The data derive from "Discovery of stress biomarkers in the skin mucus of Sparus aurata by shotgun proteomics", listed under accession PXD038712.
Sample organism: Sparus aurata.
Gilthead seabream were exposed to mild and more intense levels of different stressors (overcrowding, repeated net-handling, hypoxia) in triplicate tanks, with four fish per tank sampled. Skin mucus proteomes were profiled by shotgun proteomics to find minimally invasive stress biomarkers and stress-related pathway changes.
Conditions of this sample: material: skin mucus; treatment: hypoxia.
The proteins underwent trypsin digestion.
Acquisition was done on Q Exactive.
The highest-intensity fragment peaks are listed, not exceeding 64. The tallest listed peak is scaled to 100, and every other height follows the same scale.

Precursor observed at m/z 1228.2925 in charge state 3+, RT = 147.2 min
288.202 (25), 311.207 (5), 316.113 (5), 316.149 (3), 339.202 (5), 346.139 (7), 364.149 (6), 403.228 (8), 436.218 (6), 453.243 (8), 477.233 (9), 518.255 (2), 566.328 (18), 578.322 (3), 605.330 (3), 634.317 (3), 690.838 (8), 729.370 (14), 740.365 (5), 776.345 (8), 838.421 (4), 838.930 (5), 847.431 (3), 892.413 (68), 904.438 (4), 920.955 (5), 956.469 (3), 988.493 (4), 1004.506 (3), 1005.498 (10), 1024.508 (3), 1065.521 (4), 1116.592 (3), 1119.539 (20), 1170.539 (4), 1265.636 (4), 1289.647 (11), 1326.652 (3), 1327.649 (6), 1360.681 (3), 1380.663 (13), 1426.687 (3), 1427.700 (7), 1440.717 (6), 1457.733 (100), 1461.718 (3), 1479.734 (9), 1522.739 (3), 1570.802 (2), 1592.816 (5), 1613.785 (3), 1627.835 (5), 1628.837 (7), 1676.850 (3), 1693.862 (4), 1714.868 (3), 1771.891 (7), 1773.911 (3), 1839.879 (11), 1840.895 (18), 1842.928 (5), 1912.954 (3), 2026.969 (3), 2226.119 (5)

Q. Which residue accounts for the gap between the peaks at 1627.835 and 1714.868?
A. The two peaks differ by 87.033; this matches serine (S), residue mass 87.032.

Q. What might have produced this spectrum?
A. DTFLKPDFTSLDVLTFAGSGIPAGINIPNYDDIR
Est. probability: 99%

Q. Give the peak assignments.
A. 288.202 -> y2 | 316.149 -> internal SLD | 339.202 -> internal GIPA | 346.139 -> b3-H2O | 364.149 -> b3 | 403.228 -> y3 | 453.243 -> internal PAGIN | 477.233 -> b4 | 518.255 -> y4 | 566.328 -> internal PAGINI | 605.330 -> b5 | 690.838 -> b12^2+ | 729.370 -> y13^2+ | 740.365 -> b13^2+ | 838.421 -> b15-H2O^2+ | 838.930 -> b15-H2O^2+ isotope | 847.431 -> b15^2+ | 892.413 -> y7 | 1005.498 -> y8 | 1065.521 -> b9 | 1119.539 -> y9 | 1265.636 -> b11 | 1289.647 -> y11 | 1360.681 -> y12 | 1380.663 -> b12 | 1440.717 -> y13-NH3 | 1457.733 -> y13 | 1461.718 -> b13-H2O | 1479.734 -> b13 | 1592.816 -> b14 | 1627.835 -> y15 | 1628.837 -> y15 isotope | 1676.850 -> b15-NH3 | 1693.862 -> b15 | 1714.868 -> y16 | 1771.891 -> y17 | 1842.928 -> y18 | 2226.119 -> b21

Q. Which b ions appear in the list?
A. b3, b4, b5, b9, b11, b12, b13, b14, b15 and b21.

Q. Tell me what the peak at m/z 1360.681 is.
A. The annotation at m/z 1360.681 is y12, which stands for the last 12 residues (AGINIPNYDDIR), charge 1+.

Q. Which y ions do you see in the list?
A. y2, y3, y4, y7, y8, y9, y11, y12, y13, y15, y16, y17 and y18.